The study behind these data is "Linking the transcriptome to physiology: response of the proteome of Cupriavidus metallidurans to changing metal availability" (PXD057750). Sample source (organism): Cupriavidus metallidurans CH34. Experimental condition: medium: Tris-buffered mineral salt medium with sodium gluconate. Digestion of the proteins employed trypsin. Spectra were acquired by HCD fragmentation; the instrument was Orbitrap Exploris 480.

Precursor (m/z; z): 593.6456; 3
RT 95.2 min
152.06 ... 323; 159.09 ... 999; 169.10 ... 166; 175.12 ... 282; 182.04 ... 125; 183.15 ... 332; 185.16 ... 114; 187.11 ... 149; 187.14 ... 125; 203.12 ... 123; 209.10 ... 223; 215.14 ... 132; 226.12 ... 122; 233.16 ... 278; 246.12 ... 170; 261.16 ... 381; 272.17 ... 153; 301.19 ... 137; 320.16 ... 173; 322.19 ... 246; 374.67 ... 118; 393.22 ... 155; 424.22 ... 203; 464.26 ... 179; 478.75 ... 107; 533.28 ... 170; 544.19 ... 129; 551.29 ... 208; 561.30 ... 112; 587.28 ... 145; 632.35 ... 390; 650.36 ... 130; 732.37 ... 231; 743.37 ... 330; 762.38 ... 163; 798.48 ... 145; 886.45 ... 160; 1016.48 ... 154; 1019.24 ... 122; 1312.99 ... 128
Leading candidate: AHLAASVISWGVYYNK
Chance of being right: 0.99
PTMs: none | Elemental formula: C84H123N21O22 | Calculated mass: 1777.9152 Da | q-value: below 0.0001 | Organism: Cupriavidus metallidurans | Order not shown by the fragments: A1-H2, S9-W10, G11-V12, N15-K16
Fragment ions: 261.16: y2, 424.22: y3, 587.28: y4, 743.37: y6, 1016.48: y8, 209.10: b2, 322.19: b3, 393.22: b4, 464.26: b5, 551.29: b6, 650.36: b7, 533.28: b6-H2O, 632.35: b7-H2O, 169.10: int(SV-H2O), 187.11: int(SV), 320.16: int(GVY), 159.09: imm. W